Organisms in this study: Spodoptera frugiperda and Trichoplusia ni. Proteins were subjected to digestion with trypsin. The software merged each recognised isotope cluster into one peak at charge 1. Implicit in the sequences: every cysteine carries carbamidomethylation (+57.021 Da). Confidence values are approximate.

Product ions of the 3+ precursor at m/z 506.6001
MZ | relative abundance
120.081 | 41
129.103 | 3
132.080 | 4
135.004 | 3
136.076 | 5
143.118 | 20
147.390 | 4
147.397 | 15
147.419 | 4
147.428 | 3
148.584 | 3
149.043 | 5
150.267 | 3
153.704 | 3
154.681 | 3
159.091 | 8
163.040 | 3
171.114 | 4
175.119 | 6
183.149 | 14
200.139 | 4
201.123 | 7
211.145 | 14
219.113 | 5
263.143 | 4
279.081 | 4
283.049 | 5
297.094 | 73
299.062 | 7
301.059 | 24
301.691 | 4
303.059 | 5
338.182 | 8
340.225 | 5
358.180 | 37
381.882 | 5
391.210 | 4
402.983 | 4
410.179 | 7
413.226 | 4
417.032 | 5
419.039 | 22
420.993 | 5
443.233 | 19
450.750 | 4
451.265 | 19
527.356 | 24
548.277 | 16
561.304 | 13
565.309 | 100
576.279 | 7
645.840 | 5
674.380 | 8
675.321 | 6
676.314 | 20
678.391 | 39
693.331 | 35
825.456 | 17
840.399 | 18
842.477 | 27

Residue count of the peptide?
It has 12 residues.

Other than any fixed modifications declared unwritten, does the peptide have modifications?
Nope.

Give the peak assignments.
F immonium 120.081, Y immonium 136.076, int. GI-CO 143.118, int. GI 171.114, y1 175.119, y2 338.182, y3 451.265, y4-NH3 548.277, y4 565.309, b6-H2O 675.321, y5 678.391, b6 693.331, y6 825.456, b7 840.399

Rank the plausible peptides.
QHGIEQFINLYR
P(correct): 99%

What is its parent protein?
Glutamate--cysteine ligase (LOC113492726, A0A7E5VCZ2, Trichoplusia ni), residues 58 to 69.